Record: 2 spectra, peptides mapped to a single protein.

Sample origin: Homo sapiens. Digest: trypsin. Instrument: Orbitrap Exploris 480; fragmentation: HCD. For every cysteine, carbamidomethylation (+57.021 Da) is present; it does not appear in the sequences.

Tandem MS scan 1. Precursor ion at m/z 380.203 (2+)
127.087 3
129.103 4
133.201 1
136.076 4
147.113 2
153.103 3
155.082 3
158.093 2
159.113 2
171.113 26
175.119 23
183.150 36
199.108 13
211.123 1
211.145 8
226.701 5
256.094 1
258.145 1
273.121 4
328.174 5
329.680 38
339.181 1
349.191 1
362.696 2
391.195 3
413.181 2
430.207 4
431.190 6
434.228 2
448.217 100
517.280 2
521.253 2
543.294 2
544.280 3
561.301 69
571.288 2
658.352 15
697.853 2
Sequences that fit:
1) TPIGTDR	very high, 99%
Annotated peaks: y1-NH3 at 158.09; a2 at 171.11; y1 at 175.12; internal-PI-CO at 183.15; b2 at 199.11; internal-PI at 211.15; y2-NH3 at 273.12; y6²⁺ at 329.68; y3 at 391.20; y4-H2O at 430.21; y4-NH3 at 431.19; y4 at 448.22; y5-H2O at 543.29; y5 at 561.30; y6 at 658.35

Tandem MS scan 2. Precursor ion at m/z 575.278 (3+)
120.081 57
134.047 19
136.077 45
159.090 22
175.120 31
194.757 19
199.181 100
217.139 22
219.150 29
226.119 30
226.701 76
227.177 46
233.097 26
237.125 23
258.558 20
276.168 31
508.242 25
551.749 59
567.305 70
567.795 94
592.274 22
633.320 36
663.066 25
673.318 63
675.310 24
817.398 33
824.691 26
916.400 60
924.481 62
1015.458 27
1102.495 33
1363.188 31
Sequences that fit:
1) ILMTYSVQDHMETR	very high, 99%
Annotated peaks: immonium Y at 136.08; y1 at 175.12; a2 at 199.18; b2 at 227.18; internal-MT at 233.10; y2 at 276.17; y8²⁺ at 508.24; y9²⁺ at 551.75; y5 at 673.32; y11-NH3²⁺ at 675.31; y7 at 916.40; y8 at 1015.46; y9 at 1102.50

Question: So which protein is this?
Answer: Tyrosine-protein kinase BAZ1B (BAZ1B, Q9UIG0).

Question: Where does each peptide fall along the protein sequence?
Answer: ILMTYSVQDHMETR (756-769), TPIGTDR (901-907).

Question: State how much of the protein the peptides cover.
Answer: 21 of 1483 amino acid residues (1%).